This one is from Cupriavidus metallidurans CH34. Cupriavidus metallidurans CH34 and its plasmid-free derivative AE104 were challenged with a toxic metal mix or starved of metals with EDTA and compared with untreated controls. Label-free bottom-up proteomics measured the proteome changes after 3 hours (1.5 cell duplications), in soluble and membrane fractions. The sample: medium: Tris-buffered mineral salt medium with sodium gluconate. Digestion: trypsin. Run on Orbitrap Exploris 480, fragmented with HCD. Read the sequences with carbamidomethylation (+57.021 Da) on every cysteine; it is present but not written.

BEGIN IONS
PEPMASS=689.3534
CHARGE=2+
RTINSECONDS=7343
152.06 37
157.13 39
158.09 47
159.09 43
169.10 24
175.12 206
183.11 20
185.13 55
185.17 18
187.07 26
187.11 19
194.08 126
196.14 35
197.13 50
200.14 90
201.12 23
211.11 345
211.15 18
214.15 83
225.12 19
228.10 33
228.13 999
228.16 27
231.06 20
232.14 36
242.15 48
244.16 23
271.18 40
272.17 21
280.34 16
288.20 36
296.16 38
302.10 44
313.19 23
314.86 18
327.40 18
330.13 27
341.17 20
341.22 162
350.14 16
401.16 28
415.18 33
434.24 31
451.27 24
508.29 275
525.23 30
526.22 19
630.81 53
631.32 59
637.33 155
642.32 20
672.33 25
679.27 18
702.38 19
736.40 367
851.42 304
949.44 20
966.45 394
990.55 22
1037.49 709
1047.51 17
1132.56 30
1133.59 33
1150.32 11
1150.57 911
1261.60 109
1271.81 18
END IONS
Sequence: VQLADDVEGYLR [99%]
Explained intensity: 86%; From protein: 30S ribosomal protein S1 (rpsA, Q1LQG8); Species: Cupriavidus metallidurans; Cleavage: one end was not made by the enzyme; Residues whose order the peaks leave open: V1-Q2
Identified fragments: 157.13 = internal-LA-28, 158.09 = y1-17, 175.12 = y1, 185.13 = internal-LA, 187.07 = internal-AD, 200.14 = a2, 211.11 = b2-17, 214.15 = internal-QL-28, 228.13 = b2, 231.06 = internal-DD, 242.15 = internal-QL, 271.18 = y2-17, 288.20 = y2, 302.10 = internal-ADD, 313.19 = internal-QLA, 341.22 = b3, 350.14 = internal-EGY, 401.16 = internal-ADDV, 415.18 = internal-LADD, 434.24 = y3-17, 451.27 = y3, 508.29 = y4, 630.81 = y11-18^2+, 631.32 = y11-18^2+ M+1, 637.33 = y5, 736.40 = y6, 851.42 = y7, 966.45 = y8, 1037.49 = y9, 1132.56 = y10-18, 1150.57 = y10, 1261.60 = y11-17